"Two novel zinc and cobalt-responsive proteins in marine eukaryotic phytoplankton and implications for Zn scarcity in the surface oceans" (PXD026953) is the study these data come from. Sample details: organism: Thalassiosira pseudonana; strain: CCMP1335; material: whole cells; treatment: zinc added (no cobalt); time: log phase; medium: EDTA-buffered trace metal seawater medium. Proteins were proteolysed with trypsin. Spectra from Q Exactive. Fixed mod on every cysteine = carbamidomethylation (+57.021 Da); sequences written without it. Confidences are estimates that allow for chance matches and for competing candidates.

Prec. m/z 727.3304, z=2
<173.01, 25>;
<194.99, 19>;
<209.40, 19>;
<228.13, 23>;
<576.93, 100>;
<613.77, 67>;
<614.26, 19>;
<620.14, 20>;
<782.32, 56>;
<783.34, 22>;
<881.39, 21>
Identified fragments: y6 (782.32), y7 (881.39), y10++ (613.77), b2 (228.13)
Call: LNPTM(+15.99)VGFDQCR
Confidence: strong, 90%
Bond coverage: 3 of 11
Measured neutral mass: 1452.646 Da